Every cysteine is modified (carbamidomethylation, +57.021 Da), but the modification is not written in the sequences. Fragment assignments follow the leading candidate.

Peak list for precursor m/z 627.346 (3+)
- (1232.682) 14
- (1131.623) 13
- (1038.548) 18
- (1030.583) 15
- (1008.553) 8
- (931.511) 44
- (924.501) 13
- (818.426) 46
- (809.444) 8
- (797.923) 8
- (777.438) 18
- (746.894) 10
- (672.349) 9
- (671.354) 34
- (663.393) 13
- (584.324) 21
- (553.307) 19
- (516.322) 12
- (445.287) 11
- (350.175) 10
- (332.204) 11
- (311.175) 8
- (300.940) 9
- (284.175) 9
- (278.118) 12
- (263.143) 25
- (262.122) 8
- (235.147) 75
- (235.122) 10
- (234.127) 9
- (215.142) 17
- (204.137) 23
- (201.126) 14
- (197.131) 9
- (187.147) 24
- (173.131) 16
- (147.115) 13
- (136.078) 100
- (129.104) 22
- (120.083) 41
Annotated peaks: 120.083 is immonium F | 129.104 is y1-H2O | 136.078 is immonium Y | 147.115 is y1 | 173.131 is SL-CO internal | 201.126 is SL internal | 235.147 is a2 | 263.143 is b2 | 284.175 is y2 | 350.175 is b3 | 584.324 is y6 | 671.354 is y7 | 809.444 is y16²⁺ | 818.426 is y8 | 931.511 is y9 | 1030.583 is y10 | 1131.623 is y11 | 1232.682 is y12
Match: VYSLGQTTVIFSGAATHK 99%
PTMs: none
Formula: C85H134N22O26
Cleavages seen: 11 of 17
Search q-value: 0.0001
Protein match: DUF1827 family protein (RAK27_07470, A0AAW9K475)
Position in protein: 28-45
Protein's organism: Carnobacterium maltaromaticum
Measured neutral mass: 1879.016 Da
Order not fixed by the main ion series: V1-Y2, L4-Q6, G13-T16
Another precursor seems to contribute: LTNFNFALQGK, charge 2, m/z 626.85; its peaks: 204.137 is y2 | 215.142 is b2 | 516.322 is y5 | 663.393 is y6 | 777.438 is y7 | 924.501 is y8 | 1038.548 is y9

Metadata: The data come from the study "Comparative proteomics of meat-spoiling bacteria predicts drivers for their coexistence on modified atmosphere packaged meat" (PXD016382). The proteins underwent trypsin digestion. The peptide ions were fragmented by HCD; the mass spectrometer was Q Exactive HF-X.